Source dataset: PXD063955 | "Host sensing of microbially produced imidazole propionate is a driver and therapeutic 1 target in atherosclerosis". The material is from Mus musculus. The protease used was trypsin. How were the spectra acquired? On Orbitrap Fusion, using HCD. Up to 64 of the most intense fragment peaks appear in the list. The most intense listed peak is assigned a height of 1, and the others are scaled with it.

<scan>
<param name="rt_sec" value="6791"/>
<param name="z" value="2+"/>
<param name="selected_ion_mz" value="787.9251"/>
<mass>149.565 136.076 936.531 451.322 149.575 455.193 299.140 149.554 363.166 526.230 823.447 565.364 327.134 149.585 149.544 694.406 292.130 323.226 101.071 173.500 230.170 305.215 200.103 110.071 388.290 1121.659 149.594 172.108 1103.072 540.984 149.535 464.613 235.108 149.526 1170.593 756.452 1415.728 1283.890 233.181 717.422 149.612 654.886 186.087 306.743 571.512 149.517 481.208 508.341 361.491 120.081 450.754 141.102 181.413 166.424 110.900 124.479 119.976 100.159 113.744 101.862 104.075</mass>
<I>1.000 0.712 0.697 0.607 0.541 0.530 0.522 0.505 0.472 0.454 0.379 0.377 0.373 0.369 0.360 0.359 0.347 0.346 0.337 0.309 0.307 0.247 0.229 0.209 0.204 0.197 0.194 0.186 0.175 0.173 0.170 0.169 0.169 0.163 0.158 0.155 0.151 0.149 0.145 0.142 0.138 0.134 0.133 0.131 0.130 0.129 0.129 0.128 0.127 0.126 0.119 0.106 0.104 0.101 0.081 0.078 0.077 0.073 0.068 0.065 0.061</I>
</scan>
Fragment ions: y1 +K[TMTpro] 451.322, y2 +N 565.364, y3 +E 694.406, y4 +E 823.447, y5 +L 936.531, b2 +YY 327.134, b3 +Q 455.193, b4 +A 526.230, a2 299.140, int(YQA) 363.166, Q immonium 101.071, Y immonium 136.076, cleaved tag 305.215
Match: YYQAILEENK[TMTpro]
Confidence in the match: 0.99
Other contenders: none
Calculated mass: 1573.8313 Da
Cleavages seen: 8 of 9
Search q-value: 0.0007
Protein match: Tubulin--tyrosine ligase-like protein 12 (Ttll12, Q3UDE2)
Residues: 273-282
Species: Mus musculus
Neutral mass: 1573.836 Da